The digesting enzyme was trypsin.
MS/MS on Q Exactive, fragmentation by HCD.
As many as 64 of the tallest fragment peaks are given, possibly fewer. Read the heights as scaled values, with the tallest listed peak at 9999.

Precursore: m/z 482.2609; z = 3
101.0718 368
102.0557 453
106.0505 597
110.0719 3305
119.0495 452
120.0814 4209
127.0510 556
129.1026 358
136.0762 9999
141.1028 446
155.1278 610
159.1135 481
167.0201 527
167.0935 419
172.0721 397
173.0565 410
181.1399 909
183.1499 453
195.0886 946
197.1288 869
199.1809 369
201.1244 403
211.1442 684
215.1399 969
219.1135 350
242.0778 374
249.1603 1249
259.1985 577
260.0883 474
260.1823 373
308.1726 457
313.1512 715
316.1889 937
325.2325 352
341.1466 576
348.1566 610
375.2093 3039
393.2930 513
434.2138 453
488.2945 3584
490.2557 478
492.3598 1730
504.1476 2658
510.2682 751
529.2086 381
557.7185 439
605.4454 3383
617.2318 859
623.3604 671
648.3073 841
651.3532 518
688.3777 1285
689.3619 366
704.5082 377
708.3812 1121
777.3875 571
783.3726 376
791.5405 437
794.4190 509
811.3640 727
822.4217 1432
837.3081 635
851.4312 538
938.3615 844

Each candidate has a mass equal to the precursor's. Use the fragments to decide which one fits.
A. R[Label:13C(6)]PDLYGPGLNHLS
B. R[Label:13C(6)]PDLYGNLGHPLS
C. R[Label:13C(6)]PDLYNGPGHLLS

B (R[Label:13C(6)]PDLYGNLGHPLS).

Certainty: 0.99
Fragment assignments:
106.0505 → y1 +S
316.1889 → y3 +PL
510.2682 → y5 +GH
623.3604 → y6 +L
794.4190 → y8 +GN
260.1823 → b2 +R[Label:13C(6)]P
375.2093 → b3 +D
488.2945 → b4 +L
651.3532 → b5 +Y
708.3812 → b6 +G
822.4217 → b7 +N
201.1244 → y2-H2O
777.3875 → y8-NH3
167.0935 → internal GH-CO
172.0721 → internal GN
183.1499 → internal PL-CO
195.0886 → internal GH
211.1442 → internal PL
308.1726 → internal LGH
110.0719 → immonium H
136.0762 → immonium Y